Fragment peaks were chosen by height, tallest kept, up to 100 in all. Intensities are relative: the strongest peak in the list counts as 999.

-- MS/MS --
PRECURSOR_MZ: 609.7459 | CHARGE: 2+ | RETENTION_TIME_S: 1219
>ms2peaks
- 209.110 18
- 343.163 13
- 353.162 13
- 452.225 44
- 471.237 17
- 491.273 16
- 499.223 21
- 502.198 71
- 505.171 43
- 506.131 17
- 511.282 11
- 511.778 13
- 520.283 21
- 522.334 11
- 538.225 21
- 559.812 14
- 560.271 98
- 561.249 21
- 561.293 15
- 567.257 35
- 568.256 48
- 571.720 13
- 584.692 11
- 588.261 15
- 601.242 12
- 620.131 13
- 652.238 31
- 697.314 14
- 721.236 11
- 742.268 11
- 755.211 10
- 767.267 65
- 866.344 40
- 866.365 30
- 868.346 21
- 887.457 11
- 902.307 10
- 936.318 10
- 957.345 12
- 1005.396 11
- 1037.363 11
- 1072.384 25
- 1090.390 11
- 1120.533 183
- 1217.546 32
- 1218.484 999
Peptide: SGAHVDFY[Phospho]DK (firm, 99%)
Formula: C51H72N13O20P
Precursor mass error: +1.5 ppm
Share of listed intensity explained: 63%
Order not fixed by the main ion series: S1-A3
Fragment matches: {"b4": 353.16, "b5": 452.23, "y7++": 502.20, "y3": 505.17, "b6": 567.26, "precursor-NH3++": 601.24, "y4": 652.24, "y5": 767.27, "y6": 866.34, "b8": 957.35, "b9": 1072.38, "precursor": 1218.48}

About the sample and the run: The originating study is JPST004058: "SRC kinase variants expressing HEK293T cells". The sample originates from Homo sapiens. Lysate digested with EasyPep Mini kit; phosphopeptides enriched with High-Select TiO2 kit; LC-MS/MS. Sample details: strain: HEK293T; material: cell lysate; extract: TiO2 phosphopeptide enrichment. Digestion enzyme: trypsin.